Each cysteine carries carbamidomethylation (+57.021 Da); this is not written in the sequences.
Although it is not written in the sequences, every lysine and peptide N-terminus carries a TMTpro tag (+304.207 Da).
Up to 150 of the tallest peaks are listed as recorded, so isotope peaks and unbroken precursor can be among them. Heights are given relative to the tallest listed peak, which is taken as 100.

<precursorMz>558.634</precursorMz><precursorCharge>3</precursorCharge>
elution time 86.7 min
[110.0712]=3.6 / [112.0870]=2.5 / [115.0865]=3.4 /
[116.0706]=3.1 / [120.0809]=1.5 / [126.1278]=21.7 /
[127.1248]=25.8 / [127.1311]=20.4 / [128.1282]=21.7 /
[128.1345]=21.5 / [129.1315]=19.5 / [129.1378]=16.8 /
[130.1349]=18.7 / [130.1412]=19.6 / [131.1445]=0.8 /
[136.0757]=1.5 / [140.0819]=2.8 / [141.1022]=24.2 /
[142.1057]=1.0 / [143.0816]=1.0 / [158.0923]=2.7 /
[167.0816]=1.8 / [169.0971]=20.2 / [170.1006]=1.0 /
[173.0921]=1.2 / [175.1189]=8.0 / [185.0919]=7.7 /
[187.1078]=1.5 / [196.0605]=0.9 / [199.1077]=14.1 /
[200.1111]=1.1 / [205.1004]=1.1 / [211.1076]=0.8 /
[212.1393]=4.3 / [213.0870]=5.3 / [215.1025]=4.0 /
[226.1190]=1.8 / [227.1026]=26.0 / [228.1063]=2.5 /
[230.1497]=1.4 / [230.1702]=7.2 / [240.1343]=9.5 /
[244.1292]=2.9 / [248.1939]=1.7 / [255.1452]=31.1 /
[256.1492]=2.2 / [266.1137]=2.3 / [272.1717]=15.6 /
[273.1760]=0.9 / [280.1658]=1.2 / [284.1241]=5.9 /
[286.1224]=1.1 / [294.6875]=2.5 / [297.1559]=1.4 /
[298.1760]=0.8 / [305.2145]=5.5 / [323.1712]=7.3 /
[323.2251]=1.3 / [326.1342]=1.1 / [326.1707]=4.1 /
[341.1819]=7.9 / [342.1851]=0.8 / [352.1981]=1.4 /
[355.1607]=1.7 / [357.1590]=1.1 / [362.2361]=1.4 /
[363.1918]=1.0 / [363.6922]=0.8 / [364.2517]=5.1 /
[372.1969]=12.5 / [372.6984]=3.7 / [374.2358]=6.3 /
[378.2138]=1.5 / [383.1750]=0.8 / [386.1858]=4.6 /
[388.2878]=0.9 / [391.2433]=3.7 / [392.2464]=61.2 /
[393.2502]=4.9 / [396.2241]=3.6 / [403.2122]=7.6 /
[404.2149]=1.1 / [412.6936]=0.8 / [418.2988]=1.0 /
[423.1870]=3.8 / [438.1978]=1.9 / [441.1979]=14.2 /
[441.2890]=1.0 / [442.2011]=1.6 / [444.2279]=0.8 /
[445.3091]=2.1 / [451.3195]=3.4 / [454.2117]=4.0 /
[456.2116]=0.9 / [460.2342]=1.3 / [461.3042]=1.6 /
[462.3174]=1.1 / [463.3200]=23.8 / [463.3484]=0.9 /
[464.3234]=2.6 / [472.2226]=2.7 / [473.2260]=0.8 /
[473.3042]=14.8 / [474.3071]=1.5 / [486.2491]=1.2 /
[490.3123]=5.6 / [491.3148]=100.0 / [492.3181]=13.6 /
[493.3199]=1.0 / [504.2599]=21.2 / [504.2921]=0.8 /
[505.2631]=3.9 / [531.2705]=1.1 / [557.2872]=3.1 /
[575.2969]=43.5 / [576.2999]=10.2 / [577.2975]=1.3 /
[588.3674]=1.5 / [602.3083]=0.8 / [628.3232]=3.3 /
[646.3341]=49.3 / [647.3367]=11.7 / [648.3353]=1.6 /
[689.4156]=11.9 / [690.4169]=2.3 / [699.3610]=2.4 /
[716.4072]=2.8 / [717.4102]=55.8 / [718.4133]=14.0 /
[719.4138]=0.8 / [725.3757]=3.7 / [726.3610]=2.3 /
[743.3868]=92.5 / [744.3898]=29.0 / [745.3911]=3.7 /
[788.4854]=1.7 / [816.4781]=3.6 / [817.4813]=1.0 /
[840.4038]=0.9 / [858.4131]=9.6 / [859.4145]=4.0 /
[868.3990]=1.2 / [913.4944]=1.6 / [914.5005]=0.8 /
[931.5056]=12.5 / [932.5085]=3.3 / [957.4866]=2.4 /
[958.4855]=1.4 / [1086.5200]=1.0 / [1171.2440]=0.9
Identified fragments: immonium R-17 (112.0870), internal AA-28 (115.0865), tag reporter (126.1278), tag reporter (127.1248), tag reporter (127.1311), tag reporter (128.1282), tag reporter (128.1345), tag reporter (129.1315), tag reporter (129.1378), tag reporter (130.1349), tag reporter (130.1412), tag reporter (131.1445), internal PA-28 (141.1022), internal PA-28 isotope (142.1057), internal AA (143.0816), y1-17 (158.0923), internal PA (169.0971), internal PA isotope (170.1006), internal AT (173.0921), y1 (175.1189), internal DP-28 (185.0919), internal VD-28 (187.1078), internal PE-28 (199.1077), internal PE-28 isotope (200.1111), internal DP (213.0870), internal VD (215.1025), internal AAT-18 (226.1190), internal PE (227.1026), internal PE isotope (228.1063), internal PAA (240.1343), internal AAT (244.1292), y2-17 (255.1452), y2-17 isotope (256.1492), y2 (272.1717), y2 isotope (273.1760), internal DPA (284.1241), cleaved tag (305.2145), internal VPE (326.1707), internal PAAT (341.1819), internal PAAT isotope (342.1851), internal DPAA (355.1607), y7-18^2 (363.1918), y7-18^2 isotope (363.6922), a1 (364.2517), y7^2 (372.1969), y7^2 isotope (372.6984), y3-17 (386.1858), b1 (392.2464), b1 isotope (393.2502), y3 (403.2122), y3 isotope (404.2149), internal PEVD (441.1979), internal PEVD isotope (442.2011), a2 (463.3200), a2 isotope (464.3234), internal PAATM (472.2226), internal PAATM isotope (473.2260), b2-18 (473.3042), b2-18 isotope (474.3071), y4-18 (486.2491), b2 (491.3148), b2 isotope (492.3181), b2 2nd isotope (493.3199), y4 (504.2599), y4 isotope (505.2631), y5 (575.2969), y5 isotope (576.2999), b3 (588.3674), y6-18 (628.3232), y6 (646.3341), y6 isotope (647.3367), y6 2nd isotope (648.3353), a4 (689.4156), a4 isotope (690.4169), b4 (717.4102), b4 isotope (718.4133), b4 2nd isotope (719.4138), y7-18 (725.3757), y7-17 (726.3610), y7 (743.3868), y7 isotope (744.3898), y7 2nd isotope (745.3911), a5 (788.4854), b5 (816.4781), b5 isotope (817.4813), y8-18 (840.4038), y8 (858.4131), y8 isotope (859.4145), b6-18 (913.4944), b6-18 isotope (914.5005), b6 (931.5056), b6 isotope (932.5085), y9 (957.4866), y9 isotope (958.4855), y10 (1086.5200)
Possible sequences:
#1 SVPEVDPAATMPR - 99%
Formula: C66[13C]7H121N17[15N]2O23S
Share of listed intensity explained: 90%
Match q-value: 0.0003
Species: Homo sapiens
Order taken from the database: none

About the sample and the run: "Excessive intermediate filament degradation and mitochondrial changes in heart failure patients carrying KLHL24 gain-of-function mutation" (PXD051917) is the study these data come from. The sample originates from Homo sapiens. The proteins were cleaved with trypsin. MS/MS on Orbitrap Exploris 480, fragmentation by HCD.